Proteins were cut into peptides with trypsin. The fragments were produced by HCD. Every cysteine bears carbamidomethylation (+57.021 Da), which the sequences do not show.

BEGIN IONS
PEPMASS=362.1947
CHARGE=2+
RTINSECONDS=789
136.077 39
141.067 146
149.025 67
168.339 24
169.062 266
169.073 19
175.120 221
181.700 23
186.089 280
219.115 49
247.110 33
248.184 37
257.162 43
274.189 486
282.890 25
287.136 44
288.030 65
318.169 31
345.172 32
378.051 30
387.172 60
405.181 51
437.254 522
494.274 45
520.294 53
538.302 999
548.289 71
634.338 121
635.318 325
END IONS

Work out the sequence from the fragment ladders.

Since the precursor at m/z 362.1947 has charge 2+, its neutral mass is 722.375 Da.

For the y series, read from the C-terminus and start from water plus a proton (19.018):
y1 175.120: +156.102 = R
y2 274.189: +99.069 = V
y3 437.254: +163.065 = Y
y4 538.302: +101.048 = T
Whole peptide (MH+) minus the last y ion: 185.08 = a gap that could be A + N, or G + Q

We read the b series from the N-terminus, starting from a proton (1.007):
b2 186.089: +185.082 = a gap that could be A + N, or G + Q
b3 287.136: +101.047 = T
MH+ minus water minus the last b ion: 418.24 = unidentified residues

From these steps alone: {185.082}TYVR.

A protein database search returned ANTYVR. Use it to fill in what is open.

AN accounts for the 185.082 gap (calc. 185.080).
The peptide's calculated mass is 722.371 Da.

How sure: probable
Fragment assignments:
136.077: immonium Y
169.062: b2-NH3
175.120: y1
186.089: b2
257.162: y2-NH3
274.189: y2
287.136: b3
437.254: y3
520.294: y4-H2O
538.302: y4
634.338: y5-H2O
635.318: y5-NH3